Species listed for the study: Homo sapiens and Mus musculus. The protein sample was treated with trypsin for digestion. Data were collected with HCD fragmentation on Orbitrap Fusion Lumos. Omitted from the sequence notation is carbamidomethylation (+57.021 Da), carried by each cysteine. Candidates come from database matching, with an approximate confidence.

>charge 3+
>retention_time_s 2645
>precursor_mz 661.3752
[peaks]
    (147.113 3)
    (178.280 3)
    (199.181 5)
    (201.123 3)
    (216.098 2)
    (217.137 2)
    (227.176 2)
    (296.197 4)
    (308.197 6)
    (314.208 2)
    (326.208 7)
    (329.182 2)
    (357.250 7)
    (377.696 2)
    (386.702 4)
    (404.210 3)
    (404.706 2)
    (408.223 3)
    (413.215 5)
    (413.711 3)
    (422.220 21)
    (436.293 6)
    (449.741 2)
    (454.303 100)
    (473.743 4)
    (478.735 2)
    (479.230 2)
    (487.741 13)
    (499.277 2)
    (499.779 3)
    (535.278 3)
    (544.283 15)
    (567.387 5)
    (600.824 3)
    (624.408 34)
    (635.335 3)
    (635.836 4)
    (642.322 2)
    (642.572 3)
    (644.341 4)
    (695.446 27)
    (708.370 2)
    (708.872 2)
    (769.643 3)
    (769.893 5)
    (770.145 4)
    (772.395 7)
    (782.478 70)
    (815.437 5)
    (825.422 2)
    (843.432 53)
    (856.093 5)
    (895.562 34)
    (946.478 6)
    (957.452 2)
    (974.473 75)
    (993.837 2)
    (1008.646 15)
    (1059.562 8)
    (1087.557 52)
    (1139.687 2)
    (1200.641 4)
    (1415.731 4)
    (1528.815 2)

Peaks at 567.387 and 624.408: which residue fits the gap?
The separation is 57.021, consistent with glycine (G) at residue mass 57.021.

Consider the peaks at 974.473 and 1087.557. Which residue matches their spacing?
Taking the difference yields 113.084, in agreement with leucine or isoleucine (L/I), residue mass 113.084.

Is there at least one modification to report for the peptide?
No modifications to list.

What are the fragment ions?
147.113	y1
357.250	y3
454.303	y4
567.387	y5
624.408	y6
695.446	y7
782.478	y8
895.562	y9
1008.646	y10
1139.687	y11
772.395	b7
386.702	b7++
843.432	b8
422.220	b8++
974.473	b9
487.741	b9++
1087.557	b10
544.283	b10++
1200.641	b11
600.824	b11++
644.341	b12++
1415.731	b14
708.370	b14++
1528.815	b15
436.293	y4-H2O
377.696	b7-H2O++
825.422	b8-H2O
413.215	b8-H2O++
413.711	b8-NH3++
957.452	b9-NH3
478.735	b9-H2O++
479.230	b9-NH3++
535.278	b10-H2O++
635.335	b12-H2O++
815.437	a8
946.478	a9
1059.562	a10
199.181	int(LI-CO)
201.123	int(IS)
216.098	int(TN)
227.176	int(LI)
296.197	int(LIS-H2O)
308.197	int(LPP)
314.208	int(LIS)
329.182	int(ISAG)
635.836	b12-H2O++ M+1
708.872	b14++ M+1

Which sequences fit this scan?
#1 ELRASTNAMLISAGLPPLK [firm, 99%]